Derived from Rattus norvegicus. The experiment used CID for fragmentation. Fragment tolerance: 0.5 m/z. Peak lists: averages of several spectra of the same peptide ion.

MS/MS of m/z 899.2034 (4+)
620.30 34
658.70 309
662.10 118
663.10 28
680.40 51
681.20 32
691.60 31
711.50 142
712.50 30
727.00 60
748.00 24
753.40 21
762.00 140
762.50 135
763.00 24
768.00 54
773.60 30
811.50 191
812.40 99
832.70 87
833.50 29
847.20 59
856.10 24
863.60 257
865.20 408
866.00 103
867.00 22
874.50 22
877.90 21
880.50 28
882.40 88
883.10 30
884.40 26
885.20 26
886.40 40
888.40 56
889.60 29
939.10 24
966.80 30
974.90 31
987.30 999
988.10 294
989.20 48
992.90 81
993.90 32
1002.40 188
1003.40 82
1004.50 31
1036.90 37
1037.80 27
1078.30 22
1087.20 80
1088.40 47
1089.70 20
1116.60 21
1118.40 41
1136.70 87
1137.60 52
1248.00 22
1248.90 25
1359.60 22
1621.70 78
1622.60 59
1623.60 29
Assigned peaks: [(658.70, "y18+++"), (662.10, "y12++"), (711.50, "y13++"), (762.00, "b13++"), (811.50, "b14++"), (832.70, "y22+++ or y15++"), (865.20, "y23+++"), (882.40, "y16++"), (888.40, "b8"), (889.60, "b8 M+1"), (987.30, "y18++"), (1002.40, "b9"), (1003.40, "b9 M+1"), (1087.20, "b19++"), (1136.70, "b20++"), (1248.00, "y22++"), (1359.60, "b12"), (1621.70, "b14"), (1622.60, "b14 M+1")]
Interpretation: Q(pyro)C(cam)IVAHPVNPPYYVPLVELVPHPETAPATMDR (90%)
Theoretical neutral mass: 3592.7847 Da | Bonds covered: 9 of 31 | Protein's organism: Rattus norvegicus | Order not shown by the fragments: Q1-V8, P11-Y12, P15-L16, V17-L19, P21-R32